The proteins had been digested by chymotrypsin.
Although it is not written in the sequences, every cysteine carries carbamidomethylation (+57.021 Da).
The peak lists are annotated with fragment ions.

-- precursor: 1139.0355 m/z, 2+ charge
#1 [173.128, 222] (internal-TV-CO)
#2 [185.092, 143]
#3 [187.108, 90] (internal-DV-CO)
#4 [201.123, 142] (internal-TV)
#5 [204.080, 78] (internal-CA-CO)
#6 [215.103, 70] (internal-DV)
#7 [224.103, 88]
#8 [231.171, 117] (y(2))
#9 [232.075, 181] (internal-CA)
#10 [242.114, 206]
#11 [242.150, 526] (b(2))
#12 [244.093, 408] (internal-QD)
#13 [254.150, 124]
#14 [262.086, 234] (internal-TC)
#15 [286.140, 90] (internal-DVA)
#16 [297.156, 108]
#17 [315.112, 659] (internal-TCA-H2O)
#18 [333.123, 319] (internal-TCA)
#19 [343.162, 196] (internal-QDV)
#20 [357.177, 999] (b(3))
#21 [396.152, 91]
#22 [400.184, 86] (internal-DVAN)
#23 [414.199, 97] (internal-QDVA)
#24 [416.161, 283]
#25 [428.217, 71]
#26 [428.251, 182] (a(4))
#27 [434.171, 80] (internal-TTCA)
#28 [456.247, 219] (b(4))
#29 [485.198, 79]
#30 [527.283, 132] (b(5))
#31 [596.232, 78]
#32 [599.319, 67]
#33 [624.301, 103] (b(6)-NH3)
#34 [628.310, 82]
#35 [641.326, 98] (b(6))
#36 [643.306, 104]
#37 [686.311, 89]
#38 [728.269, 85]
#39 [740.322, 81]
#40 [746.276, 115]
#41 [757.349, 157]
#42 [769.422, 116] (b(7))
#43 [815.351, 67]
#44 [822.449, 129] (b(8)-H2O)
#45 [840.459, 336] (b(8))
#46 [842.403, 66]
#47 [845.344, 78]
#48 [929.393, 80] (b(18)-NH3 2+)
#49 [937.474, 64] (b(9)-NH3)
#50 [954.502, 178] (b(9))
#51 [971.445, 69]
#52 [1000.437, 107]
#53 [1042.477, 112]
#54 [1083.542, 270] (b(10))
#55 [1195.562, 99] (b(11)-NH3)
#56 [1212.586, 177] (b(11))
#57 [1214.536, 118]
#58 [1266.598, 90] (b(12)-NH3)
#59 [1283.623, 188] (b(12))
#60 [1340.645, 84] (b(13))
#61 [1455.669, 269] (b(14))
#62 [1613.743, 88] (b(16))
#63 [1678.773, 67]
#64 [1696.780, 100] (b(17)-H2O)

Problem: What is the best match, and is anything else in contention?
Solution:
1) IQDVANKANEEAGDGTTCATVL - very strong

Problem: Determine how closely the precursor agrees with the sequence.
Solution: Using the theoretical m/z of 1139.0368, one obtains an error of -1.1 ppm.